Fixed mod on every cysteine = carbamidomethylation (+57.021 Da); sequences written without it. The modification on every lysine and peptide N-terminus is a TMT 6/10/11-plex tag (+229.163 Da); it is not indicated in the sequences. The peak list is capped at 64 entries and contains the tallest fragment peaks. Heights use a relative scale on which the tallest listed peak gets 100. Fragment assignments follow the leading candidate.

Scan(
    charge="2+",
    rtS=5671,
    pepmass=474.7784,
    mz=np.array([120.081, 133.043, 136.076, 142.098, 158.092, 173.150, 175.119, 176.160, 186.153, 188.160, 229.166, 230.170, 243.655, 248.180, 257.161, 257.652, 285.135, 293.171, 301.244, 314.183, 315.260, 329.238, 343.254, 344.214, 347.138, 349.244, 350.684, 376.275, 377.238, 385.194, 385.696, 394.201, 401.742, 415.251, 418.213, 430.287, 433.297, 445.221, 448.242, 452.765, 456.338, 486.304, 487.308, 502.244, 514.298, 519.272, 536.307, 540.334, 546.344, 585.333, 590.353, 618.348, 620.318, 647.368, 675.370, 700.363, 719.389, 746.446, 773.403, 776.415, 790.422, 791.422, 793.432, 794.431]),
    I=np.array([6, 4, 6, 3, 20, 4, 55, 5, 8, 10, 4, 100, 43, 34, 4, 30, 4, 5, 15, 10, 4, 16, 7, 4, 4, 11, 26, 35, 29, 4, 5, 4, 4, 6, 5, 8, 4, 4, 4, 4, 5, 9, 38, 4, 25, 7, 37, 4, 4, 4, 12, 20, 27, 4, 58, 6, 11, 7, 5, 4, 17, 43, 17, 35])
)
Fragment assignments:
y1 +R 175.119
y5 519.272
y6 +T 620.318
b1 +V 329.238
b2 +T 430.287
b3 +G 487.308
b4 +M 618.348
b5 +G 675.370
y1-NH3 158.092
y2-NH3 257.161
y3-NH3 314.183
y4-NH3 445.221
y5-NH3 502.244
a1 301.244
a4 590.353
int TGMG 347.138
intact tag 230.170
Rank 1: VTGMGVR
ID confidence: 0.99
Modified residues: only the fixed ones | Formula: C37[13C]4H74N11[15N]O11S | Monoisotopic mass: 947.5425 Da | Intensity explained: 42% | Cleavages seen: 6 of 6 | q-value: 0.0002 | Protein match: Caspase-7 (CASP7, P55210) | Protein positions: 81-87 | Protein's organism: Homo sapiens | Precursor neutral mass: 947.542 Da

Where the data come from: Species: Homo sapiens. Enzymatic digestion was performed using trypsin. MS2 spectra: HCD, acquired on Q Exactive.